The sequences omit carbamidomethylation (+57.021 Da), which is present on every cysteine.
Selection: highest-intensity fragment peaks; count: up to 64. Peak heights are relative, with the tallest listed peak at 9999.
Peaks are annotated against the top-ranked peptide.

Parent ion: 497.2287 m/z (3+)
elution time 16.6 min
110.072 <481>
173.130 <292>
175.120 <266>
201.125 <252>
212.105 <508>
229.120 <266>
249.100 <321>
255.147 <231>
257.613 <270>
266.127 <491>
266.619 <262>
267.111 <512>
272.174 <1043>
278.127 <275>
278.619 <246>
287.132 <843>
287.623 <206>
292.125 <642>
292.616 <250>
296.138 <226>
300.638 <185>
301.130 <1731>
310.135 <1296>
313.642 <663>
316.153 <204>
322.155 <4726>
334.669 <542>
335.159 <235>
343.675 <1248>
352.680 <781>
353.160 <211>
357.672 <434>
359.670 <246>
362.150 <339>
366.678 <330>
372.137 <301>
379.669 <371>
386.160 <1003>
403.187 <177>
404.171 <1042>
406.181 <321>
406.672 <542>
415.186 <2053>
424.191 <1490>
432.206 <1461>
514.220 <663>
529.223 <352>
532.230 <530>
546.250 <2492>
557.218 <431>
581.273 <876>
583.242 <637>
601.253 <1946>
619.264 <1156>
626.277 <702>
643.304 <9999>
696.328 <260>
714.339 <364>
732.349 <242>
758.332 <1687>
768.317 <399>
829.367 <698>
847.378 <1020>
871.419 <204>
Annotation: 175.120 y1, 272.174 y2, 432.206 y3, 546.250 y4, 643.304 y5, 322.155 y5^2+, 758.332 y6, 379.669 y6^2+, 871.419 y7, 267.111 b2, 404.171 b3, 532.230 b4, 266.619 b4^2+, 619.264 b5, 310.135 b5^2+, 732.349 b6, 366.678 b6^2+, 847.378 b7, 424.191 b7^2+, 255.147 y2-NH3, 529.223 y4-NH3, 626.277 y5-NH3, 313.642 y5-NH3^2+, 249.100 b2-H2O, 386.160 b3-H2O, 514.220 b4-H2O, 257.613 b4-H2O^2+, 601.253 b5-H2O, 301.130 b5-H2O^2+, 714.339 b6-H2O, 357.672 b6-H2O^2+, 829.367 b7-H2O, 415.186 b7-H2O^2+, 173.130 SL-CO internal, 201.125 SL internal, 212.105 PN internal, 229.120 LD internal, 266.127 HQ internal, 316.153 SLD internal, 353.160 HQS internal, 372.137 PNC internal, 403.187 HHQ internal, 110.072 H immonium
Call: EHHQSLDPNCPR (secure)
PTMs: only the fixed ones
Molecular formula: C60H92N22O21S
Calculated mass: 1488.6528 Da
Explained intensity: 82%
Backbone bonds with an ion: 10 of 11
Source protein: Cytochrome P450 2E1 (CYP2E1, P05181)
Residues: 252-263
Organism: Homo sapiens
Residues whose order the peaks leave open: E1-H2

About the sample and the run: The sample is from Homo sapiens. Sample details: clinical group: histologically normal; time: adult; material: liver; extract: basic reversed-phase peptide fractionation; method: basic reversed-phase fractionation, LTQ Orbitrap Velos; fraction: 02. Protein cleavage by trypsin. Ion dissociation was performed by HCD.